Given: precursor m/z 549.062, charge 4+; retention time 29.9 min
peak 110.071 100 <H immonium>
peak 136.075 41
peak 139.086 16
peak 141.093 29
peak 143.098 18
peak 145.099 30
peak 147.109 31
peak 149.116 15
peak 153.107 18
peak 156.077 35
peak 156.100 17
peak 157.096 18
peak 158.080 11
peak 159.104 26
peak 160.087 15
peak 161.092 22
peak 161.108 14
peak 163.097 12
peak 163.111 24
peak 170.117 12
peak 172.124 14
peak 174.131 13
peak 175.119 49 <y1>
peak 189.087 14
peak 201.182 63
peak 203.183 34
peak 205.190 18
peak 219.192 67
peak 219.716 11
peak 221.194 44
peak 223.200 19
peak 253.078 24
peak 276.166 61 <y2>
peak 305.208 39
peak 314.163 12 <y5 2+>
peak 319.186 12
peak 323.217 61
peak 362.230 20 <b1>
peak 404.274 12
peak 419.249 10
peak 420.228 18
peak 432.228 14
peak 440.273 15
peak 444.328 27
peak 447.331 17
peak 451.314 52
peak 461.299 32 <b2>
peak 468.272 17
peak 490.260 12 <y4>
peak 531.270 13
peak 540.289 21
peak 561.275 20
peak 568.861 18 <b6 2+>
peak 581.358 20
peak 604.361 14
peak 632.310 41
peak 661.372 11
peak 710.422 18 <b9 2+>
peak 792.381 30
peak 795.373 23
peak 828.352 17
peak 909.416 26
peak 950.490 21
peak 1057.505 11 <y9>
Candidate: [+304.2054]-GVVSGK[+304.2054]PADFHVDTR
Confidence: 99%
Modified residues: an iTRAQ 8-plex tag on the N-terminus and an iTRAQ 8-plex tag on K6
Calculated mass: 2192.2163 Da
Explained intensity: 21%
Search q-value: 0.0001
Source protein: Putative filamin-A isoform X3 (C7M84_021887, A0A423U897)
Protein's organism: Penaeus vannamei
Peptide ends: one end was not made by the enzyme

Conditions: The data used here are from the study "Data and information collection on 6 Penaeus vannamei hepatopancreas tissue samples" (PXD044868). The sample is from Penaeus vannamei. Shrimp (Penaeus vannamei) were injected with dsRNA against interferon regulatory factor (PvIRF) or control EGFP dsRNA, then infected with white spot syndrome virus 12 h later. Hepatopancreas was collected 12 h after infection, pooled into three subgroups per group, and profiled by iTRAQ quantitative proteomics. The sample: material: hepatopancreas; treatment: white spot syndrome virus infection; time: 12 h post infection. Digested with trypsin. Instrument = Q Exactive HF.